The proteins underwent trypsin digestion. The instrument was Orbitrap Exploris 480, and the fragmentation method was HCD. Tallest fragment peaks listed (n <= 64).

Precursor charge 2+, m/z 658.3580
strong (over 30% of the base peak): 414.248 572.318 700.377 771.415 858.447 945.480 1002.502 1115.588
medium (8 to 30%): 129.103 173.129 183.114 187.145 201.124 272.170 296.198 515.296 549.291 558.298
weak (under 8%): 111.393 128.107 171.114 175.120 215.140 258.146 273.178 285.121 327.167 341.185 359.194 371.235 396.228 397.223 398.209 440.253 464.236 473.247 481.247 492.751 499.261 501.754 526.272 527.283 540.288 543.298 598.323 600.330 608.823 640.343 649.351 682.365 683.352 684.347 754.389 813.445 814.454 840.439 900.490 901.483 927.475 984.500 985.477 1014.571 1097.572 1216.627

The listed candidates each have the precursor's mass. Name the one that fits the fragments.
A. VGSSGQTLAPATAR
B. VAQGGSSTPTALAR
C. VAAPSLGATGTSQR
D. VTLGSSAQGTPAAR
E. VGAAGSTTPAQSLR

VTLGSSAQGTPAAR (D). Matching b and y ions: 4 for A, 4 for B, 4 for C, 17 for D and 3 for E.

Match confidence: very strong, 99%
Fragment matches:
* 175.120 = y(1)
* 414.248 = y(4)
* 515.296 = y(5)
* 572.318 = y(6)
* 700.377 = y(7)
* 771.415 = y(8)
* 858.447 = y(9)
* 945.480 = y(10)
* 473.247 = y(10)²⁺
* 1002.502 = y(11)
* 501.754 = y(11)²⁺
* 1115.588 = y(12)
* 558.298 = y(12)²⁺
* 1216.627 = y(13)
* 608.823 = y(13)²⁺
* 201.124 = b(2)
* 371.235 = b(4)
* 397.223 = y(4)-NH3
* 682.365 = y(7)-H2O
* 683.352 = y(7)-NH3
* 754.389 = y(8)-NH3
* 840.439 = y(9)-H2O
* 927.475 = y(10)-H2O
* 464.236 = y(10)-H2O²⁺
* 984.500 = y(11)-H2O
* 985.477 = y(11)-NH3
* 492.751 = y(11)-H2O²⁺
* 1097.572 = y(12)-H2O
* 549.291 = y(12)-H2O²⁺
* 183.114 = b(2)-H2O
* 296.198 = b(3)-H2O
* 440.253 = b(5)-H2O
* 527.283 = b(6)-H2O
* 598.323 = b(7)-H2O
* 173.129 = a(2)
* 649.351 = prec-H2O²⁺
* 171.114 = internal-LG
* 187.145 = internal-TL-CO
* 215.140 = internal-TL
* 258.146 = internal-LGS
* 327.167 = internal-GTPA
* 341.185 = internal-TPAA
* 359.194 = internal-TLGS